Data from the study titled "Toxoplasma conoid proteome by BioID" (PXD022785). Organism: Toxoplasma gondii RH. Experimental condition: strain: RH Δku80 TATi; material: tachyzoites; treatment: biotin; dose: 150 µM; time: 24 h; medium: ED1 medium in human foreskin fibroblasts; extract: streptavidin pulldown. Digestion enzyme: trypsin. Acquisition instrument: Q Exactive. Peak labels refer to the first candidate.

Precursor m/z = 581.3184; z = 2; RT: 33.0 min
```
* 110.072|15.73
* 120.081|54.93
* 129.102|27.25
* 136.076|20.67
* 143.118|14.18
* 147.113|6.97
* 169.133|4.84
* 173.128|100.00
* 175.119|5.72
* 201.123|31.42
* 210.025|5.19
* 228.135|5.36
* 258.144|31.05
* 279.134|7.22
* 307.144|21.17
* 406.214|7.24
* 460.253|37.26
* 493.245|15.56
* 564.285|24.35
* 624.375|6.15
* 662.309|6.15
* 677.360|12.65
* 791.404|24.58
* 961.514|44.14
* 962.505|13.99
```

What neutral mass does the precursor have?
1160.622 Da. Working: subtract the proton mass 1.00728 from the m/z, then multiply by 2.

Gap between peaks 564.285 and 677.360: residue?
Difference 113.075, in line with leucine or isoleucine (L/I) (residue mass 113.084).

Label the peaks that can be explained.
147.113	y1
307.144	y2
406.214	y3
493.245	y4
564.285	y5
677.360	y6
791.404	y7
961.514	y9
201.123	b2
258.144	b3
129.102	y1-H2O
173.128	a2
228.135	internal LN

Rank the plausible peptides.
SLGLNLASVC[Carbamidomethyl]K, probability 99%